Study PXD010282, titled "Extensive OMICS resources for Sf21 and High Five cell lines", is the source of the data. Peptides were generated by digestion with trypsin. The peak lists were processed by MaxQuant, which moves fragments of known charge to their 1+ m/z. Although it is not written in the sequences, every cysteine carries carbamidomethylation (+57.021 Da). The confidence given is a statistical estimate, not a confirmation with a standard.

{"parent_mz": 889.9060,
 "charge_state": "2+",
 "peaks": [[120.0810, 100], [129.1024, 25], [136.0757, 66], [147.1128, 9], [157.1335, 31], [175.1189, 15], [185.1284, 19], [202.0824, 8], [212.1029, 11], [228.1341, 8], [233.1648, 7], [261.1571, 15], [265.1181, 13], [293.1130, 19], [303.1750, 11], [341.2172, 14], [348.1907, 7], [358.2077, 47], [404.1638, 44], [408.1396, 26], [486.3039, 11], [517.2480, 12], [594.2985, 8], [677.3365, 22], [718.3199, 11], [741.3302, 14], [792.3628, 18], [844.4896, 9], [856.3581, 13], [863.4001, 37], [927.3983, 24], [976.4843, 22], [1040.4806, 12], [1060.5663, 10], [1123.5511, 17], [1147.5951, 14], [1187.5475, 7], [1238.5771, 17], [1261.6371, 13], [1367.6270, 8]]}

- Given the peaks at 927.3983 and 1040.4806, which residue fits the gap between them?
  The spacing comes out at 113.0823. That corresponds to leucine or isoleucine (L/I), residue mass 113.0841.

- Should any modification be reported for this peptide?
  Yes, list oxidation on M10.

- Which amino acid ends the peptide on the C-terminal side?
  R, arginine.

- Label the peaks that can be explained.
  imm F (120.0810); imm Y (136.0757); a2 (157.1335); y1 (175.1189); b2 (185.1284); internal FL-28 (233.1648); internal FL (261.1571); internal YE-28 (265.1181); internal YE (293.1130); y2 (303.1750); b3 (348.1907); internal YED (408.1396); y4 (594.2985); y5-64 (677.3365); y5 (741.3302); y6-64 (792.3628); y6 (856.3581); y7-64 (863.4001); y7 (927.3983); y8-64 (976.4843); y8 (1040.4806); y9-64 (1123.5511); y9 (1187.5475); y10-64 (1238.5771); y11-64 (1367.6270)

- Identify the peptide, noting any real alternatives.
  {"AIYEDFLADM(+15.99)YQQR": "99%"}

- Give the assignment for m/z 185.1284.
  m/z 185.1284 is labelled b2, which refers to the first 2 residues (AI), charge 1+.

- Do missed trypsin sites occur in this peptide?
  No missed cleavages.

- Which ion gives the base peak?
  m/z 120.0810 = imm F; the immonium ion of phenylalanine.